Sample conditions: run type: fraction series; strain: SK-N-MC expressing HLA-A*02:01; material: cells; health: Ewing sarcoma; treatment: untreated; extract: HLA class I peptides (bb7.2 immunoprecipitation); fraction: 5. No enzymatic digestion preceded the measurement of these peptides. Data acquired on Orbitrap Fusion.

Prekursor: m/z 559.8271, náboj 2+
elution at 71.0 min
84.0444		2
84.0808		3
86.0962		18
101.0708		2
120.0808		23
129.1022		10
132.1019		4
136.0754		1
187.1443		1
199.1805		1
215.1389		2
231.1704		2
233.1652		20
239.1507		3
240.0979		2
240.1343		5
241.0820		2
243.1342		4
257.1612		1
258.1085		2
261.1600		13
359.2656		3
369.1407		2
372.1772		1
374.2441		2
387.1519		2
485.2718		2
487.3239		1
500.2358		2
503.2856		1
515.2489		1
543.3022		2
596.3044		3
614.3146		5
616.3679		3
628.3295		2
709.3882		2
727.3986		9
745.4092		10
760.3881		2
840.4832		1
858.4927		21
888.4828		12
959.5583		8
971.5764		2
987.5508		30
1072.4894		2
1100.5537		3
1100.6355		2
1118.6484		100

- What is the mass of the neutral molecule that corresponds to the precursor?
  The value is 1117.640 Da, the product of (m/z − 1.00728) and 2.

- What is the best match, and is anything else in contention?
  * FLIEEQKIV	confident, 99%

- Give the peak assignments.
  immonium E-H2O = 84.0444, immonium K-NH3 = 84.0808, immonium L/I = 86.0962, immonium Q = 101.0708, immonium F = 120.0808, internal IE-CO = 215.1389, y2+ = 231.1704, a2+ = 233.1652, internal EQ-H2O = 240.0979, internal IE = 243.1342, internal QK = 257.1612, internal EQ = 258.1085, b2+ = 261.1600, y3+ = 359.2656, internal EEQ-H2O = 369.1407, internal IEE = 372.1772, b3+ = 374.2441, internal EEQ = 387.1519, b4-H2O+ = 485.2718, y4+ = 487.3239, internal IEEQ = 500.2358, b4+ = 503.2856, internal EEQK = 515.2489, b5-H2O+ = 614.3146, y5+ = 616.3679, y6-H2O+ = 727.3986, y6+ = 745.4092, b6+ = 760.3881, y7-H2O+ = 840.4832, y7+ = 858.4927, b7+ = 888.4828, y8+ = 971.5764, p+ = 1118.6484

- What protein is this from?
  Large ribosomal subunit protein eL34 (RPL34, P49207), residues 95 to 103.

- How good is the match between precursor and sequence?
  Compared with the calculated m/z (559.8264), the error amounts to +1.2 ppm.